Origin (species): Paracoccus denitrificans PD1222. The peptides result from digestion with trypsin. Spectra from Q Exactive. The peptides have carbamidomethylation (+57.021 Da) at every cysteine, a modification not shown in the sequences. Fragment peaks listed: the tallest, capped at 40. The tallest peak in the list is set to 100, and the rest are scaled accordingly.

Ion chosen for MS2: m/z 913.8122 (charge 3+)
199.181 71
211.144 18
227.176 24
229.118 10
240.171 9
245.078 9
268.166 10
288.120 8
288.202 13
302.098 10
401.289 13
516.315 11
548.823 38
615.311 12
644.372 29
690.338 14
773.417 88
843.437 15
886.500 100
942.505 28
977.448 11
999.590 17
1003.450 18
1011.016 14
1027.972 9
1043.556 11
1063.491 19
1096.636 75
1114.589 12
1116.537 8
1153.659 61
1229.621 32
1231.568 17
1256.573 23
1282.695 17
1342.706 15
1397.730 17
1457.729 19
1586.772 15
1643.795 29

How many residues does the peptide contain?
It has 25 residues.

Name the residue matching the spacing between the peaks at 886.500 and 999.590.
Gap: 113.090 | Match: leucine or isoleucine (L/I) | Residue mass: 113.084

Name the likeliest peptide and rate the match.
LIGATSHYVTADLDEGPIIEQDIIR (confidence 0.99)

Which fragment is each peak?
288.20: y2, 401.29: y3, 516.32: y4, 644.37: y5, 773.42: y6, 886.50: y7, 999.59: y8, 1096.64: y9, 548.82: y9++, 1153.66: y10, 1282.70: y11, 1397.73: y12, 227.18: b2, 843.44: b8, 942.51: b9, 1043.56: b10, 1114.59: b11, 1229.62: b12, 615.31: b12++, 1342.71: b13, 1457.73: b14, 1586.77: b15, 1643.80: b16, 199.18: a2, 211.14: int. PI, 229.12: int. DL, 245.08: int. DE, 268.17: int. GPI, 288.12: int. TAD, 302.10: int. DEG

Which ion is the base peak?
It is y7 at m/z 886.500: the last 7 residues (IEQDIIR), charge 1+.

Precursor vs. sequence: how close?
Taking 913.8115 as the calculated m/z, the error equals +0.8 ppm.